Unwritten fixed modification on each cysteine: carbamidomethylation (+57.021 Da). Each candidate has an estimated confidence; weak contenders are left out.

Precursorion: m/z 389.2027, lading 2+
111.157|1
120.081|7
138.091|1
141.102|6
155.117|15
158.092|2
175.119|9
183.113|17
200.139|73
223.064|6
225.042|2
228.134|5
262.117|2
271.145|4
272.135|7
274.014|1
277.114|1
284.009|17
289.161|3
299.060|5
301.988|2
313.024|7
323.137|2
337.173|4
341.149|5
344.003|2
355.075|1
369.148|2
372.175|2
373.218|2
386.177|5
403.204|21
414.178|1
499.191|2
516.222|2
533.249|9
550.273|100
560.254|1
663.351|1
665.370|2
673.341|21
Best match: NLFNNR
Confidence: more likely than not
Runners-up: NIFNNR (less likely)
The sequence fits with Ile and with Leu.
What each peak is for the leading candidate: Imm-F (120.081); y1-NH3 (158.092); y1 (175.119); a2 (200.139); b2 (228.134); internal FN (262.117); y2-NH3 (272.135); y2 (289.161); y3-NH3 (386.177); y3 (403.204); y4-NH3 (533.249); y4 (550.273); y5 (663.351)

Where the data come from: The sample was obtained from Homo sapiens. The digesting enzyme was trypsin. Which fragmentation method? HCD.